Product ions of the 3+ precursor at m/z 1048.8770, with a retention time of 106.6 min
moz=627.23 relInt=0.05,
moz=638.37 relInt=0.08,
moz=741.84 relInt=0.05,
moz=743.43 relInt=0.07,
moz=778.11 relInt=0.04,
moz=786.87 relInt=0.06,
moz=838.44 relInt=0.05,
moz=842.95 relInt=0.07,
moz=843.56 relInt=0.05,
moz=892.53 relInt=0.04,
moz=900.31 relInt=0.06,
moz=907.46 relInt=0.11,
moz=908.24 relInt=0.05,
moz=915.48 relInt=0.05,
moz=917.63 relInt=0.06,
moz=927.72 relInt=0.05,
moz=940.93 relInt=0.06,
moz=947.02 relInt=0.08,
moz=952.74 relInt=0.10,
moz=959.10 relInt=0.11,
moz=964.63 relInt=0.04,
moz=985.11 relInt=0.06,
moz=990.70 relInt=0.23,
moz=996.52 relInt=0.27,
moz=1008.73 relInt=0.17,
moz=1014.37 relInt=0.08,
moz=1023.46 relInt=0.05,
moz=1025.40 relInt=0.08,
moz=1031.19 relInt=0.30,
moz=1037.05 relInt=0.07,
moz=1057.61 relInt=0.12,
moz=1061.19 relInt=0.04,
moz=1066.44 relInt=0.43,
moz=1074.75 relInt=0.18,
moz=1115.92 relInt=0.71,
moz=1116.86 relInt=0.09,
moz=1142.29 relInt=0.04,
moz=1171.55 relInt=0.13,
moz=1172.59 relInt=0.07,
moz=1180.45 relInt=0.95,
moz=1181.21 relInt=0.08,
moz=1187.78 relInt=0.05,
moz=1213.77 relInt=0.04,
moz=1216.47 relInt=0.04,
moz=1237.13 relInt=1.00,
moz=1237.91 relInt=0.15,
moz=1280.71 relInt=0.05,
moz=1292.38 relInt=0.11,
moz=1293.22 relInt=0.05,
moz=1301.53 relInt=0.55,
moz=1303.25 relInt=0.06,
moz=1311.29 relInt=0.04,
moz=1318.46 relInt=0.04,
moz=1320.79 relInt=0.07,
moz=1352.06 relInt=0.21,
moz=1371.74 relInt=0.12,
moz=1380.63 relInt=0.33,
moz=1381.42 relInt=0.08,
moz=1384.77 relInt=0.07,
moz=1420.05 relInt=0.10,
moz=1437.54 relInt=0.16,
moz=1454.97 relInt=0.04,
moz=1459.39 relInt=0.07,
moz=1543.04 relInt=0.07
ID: ASLNGTELEVDTTEIQNAALPNNK[Label:13C(6)15N(2)]VESLR[Label:13C(6)15N(4)]
Posterior probability: 90%
Modifications: a heavy SILAC label on K24 and a heavy SILAC label on R29
Chemical formula: C119[13C]12H220N32[15N]6O50
Theoretical neutral mass: 3143.6065 Da
Cleavages seen: 12 of 28
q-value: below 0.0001
Residues whose order the peaks leave open: S2-L3, N4-G5, E14-A19, P21-R29
Fragment assignments:
moz=627.23 relInt=0.05 ann=n/a,
moz=638.37 relInt=0.08 ann=n/a,
moz=741.84 relInt=0.05 ann=n/a,
moz=743.43 relInt=0.07 ann=n/a,
moz=778.11 relInt=0.04 ann=n/a,
moz=786.87 relInt=0.06 ann=n/a,
moz=838.44 relInt=0.05 ann=n/a,
moz=842.95 relInt=0.07 ann=n/a,
moz=843.56 relInt=0.05 ann=n/a,
moz=892.53 relInt=0.04 ann=n/a,
moz=900.31 relInt=0.06 ann=n/a,
moz=907.46 relInt=0.11 ann=y16 2+,
moz=908.24 relInt=0.05 ann=n/a,
moz=915.48 relInt=0.05 ann=b9,
moz=917.63 relInt=0.06 ann=n/a,
moz=927.72 relInt=0.05 ann=n/a,
moz=940.93 relInt=0.06 ann=n/a,
moz=947.02 relInt=0.08 ann=n/a,
moz=952.74 relInt=0.10 ann=n/a,
moz=959.10 relInt=0.11 ann=n/a,
moz=964.63 relInt=0.04 ann=n/a,
moz=985.11 relInt=0.06 ann=n/a,
moz=990.70 relInt=0.23 ann=n/a,
moz=996.52 relInt=0.27 ann=b10-H2O or y27 3+,
moz=1008.73 relInt=0.17 ann=y18 2+,
moz=1014.37 relInt=0.08 ann=b10,
moz=1023.46 relInt=0.05 ann=n/a,
moz=1025.40 relInt=0.08 ann=y28 3+,
moz=1031.19 relInt=0.30 ann=n/a,
moz=1037.05 relInt=0.07 ann=n/a,
moz=1057.61 relInt=0.12 ann=y9-NH3 or y19-NH3 2+,
moz=1061.19 relInt=0.04 ann=n/a,
moz=1066.44 relInt=0.43 ann=y19 2+,
moz=1074.75 relInt=0.18 ann=y9,
moz=1115.92 relInt=0.71 ann=y20 2+,
moz=1116.86 relInt=0.09 ann=n/a,
moz=1142.29 relInt=0.04 ann=n/a,
moz=1171.55 relInt=0.13 ann=n/a,
moz=1172.59 relInt=0.07 ann=n/a,
moz=1180.45 relInt=0.95 ann=y21 2+,
moz=1181.21 relInt=0.08 ann=n/a,
moz=1187.78 relInt=0.05 ann=y10,
moz=1213.77 relInt=0.04 ann=n/a,
moz=1216.47 relInt=0.04 ann=n/a,
moz=1237.13 relInt=1.00 ann=y22 2+,
moz=1237.91 relInt=0.15 ann=n/a,
moz=1280.71 relInt=0.05 ann=n/a,
moz=1292.38 relInt=0.11 ann=y23-H2O 2+,
moz=1293.22 relInt=0.05 ann=n/a,
moz=1301.53 relInt=0.55 ann=y23 2+,
moz=1303.25 relInt=0.06 ann=n/a,
moz=1311.29 relInt=0.04 ann=n/a,
moz=1318.46 relInt=0.04 ann=n/a,
moz=1320.79 relInt=0.07 ann=n/a,
moz=1352.06 relInt=0.21 ann=y24 2+,
moz=1371.74 relInt=0.12 ann=n/a,
moz=1380.63 relInt=0.33 ann=b26 2+ or y25 2+,
moz=1381.42 relInt=0.08 ann=n/a,
moz=1384.77 relInt=0.07 ann=n/a,
moz=1420.05 relInt=0.10 ann=n/a,
moz=1437.54 relInt=0.16 ann=y26 2+,
moz=1454.97 relInt=0.04 ann=n/a,
moz=1459.39 relInt=0.07 ann=n/a,
moz=1543.04 relInt=0.07 ann=n/a

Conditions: The sample originates from Staphylococcus aureus subsp. aureus str. Newman. The enzyme used for digestion was trypsin. Fragmentation was carried out by CID. Fragment m/z values are accurate only to about 0.5.